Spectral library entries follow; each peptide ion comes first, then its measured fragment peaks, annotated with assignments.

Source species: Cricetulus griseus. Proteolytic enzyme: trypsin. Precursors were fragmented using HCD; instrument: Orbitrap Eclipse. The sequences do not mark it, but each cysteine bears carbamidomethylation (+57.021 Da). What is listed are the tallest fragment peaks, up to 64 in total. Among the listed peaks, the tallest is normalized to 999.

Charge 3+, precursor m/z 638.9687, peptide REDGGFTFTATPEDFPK
173.092 109 internal TA
215.139 89
221.129 114
227.103 97 internal PE
231.113 130
244.166 244 y2
249.160 102
277.155 173
332.161 98
342.130 150 internal PED
356.146 86
366.683 275 y6 2+
373.168 168 b7-H2O 2+
382.173 108 b7 2+
391.235 154 y3
432.704 82
444.728 176
446.702 79 b8-H2O 2+
488.221 114
489.199 126 internal PEDF
497.226 288 b9-H2O 2+
506.232 119 b9 2+
506.264 83 y4
512.259 119
515.222 192 b5
518.747 116
530.279 80
532.745 82 b10-H2O 2+
606.779 93
612.318 249
617.271 110
627.289 147
632.965 120 p-H2O 3+
635.292 126
662.291 566 b6
671.301 96
706.820 120
707.322 126
719.313 104
732.358 999 y6
734.355 249
735.344 104 a7
740.371 87
745.328 488 b7-H2O
763.339 774 b7
778.885 82
832.876 92
833.403 496 y7
852.419 122
869.413 111
882.412 135 a8
886.434 128 y8-H2O
888.448 289
904.444 441 y8
910.407 424 b8
987.480 136 y9-H2O
993.445 185 b9-H2O
998.455 122
1005.490 306 y9
1011.455 124 b9
1082.493 133 b10
1152.560 78 y10
1180.561 97
1223.628 156
ID confidence: confident